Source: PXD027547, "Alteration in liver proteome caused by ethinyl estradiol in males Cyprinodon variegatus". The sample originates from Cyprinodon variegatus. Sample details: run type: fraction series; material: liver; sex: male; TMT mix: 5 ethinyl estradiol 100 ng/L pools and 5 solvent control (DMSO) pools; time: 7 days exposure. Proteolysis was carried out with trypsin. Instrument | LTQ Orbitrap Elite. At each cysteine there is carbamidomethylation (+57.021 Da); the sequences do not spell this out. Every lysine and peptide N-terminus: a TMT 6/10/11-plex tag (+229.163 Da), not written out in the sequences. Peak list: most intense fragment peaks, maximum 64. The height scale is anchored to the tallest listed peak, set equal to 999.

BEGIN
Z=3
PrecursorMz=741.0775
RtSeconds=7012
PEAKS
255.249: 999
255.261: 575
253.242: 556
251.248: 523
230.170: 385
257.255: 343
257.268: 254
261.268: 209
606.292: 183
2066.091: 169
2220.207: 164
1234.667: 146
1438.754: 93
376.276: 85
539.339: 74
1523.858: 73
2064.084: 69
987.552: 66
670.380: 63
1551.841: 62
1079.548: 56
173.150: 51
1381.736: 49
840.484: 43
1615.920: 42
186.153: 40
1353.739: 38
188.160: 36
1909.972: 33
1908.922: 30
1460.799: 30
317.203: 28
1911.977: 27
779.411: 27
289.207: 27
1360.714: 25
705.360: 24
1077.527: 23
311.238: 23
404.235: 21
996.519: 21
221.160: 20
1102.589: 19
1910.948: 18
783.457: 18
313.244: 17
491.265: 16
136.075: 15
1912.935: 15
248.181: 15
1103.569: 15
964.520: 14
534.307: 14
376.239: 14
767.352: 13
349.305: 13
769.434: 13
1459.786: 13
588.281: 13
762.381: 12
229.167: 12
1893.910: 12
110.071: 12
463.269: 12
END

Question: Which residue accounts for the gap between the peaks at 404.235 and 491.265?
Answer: The spacing of 87.030 matches serine (S), whose residue mass is 87.032.

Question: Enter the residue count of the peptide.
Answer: The peptide has 14 residues.

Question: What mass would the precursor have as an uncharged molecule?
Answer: 2220.211 Da, i.e. (m/z − 1.00728) × 3.

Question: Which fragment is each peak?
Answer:
* 376.276 = y1 +K
* 539.339 = y2 +Y
* 670.380 = y3 +M
* 783.457 = y4 +L
* 840.484 = y5 +G
* 987.552 = y6 +F
* 1102.589 = y7 +D
* 1615.920 = y10 +VGK
* 317.203 = b1 +S
* 404.235 = b2 +S
* 491.265 = b3 +S
* 606.292 = b4 +D
* 705.360 = b5 +V
* 762.381 = b6 +G
* 1234.667 = b8 +KD
* 1381.736 = b9 +F
* 1438.754 = b10 +G
* 1551.841 = b11 +L
* 588.281 = b4-H2O
* 289.207 = a1
* 376.239 = a2
* 463.269 = a3
* 1353.739 = a9
* 136.075 = Y immonium
* 230.170 = cleaved tag

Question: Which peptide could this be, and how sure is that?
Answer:
- SSSDVGKDFGLMYK, very strong, 99%

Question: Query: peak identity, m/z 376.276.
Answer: Ion y1 is the peak at m/z 376.276: the last residue (K), charge 1+.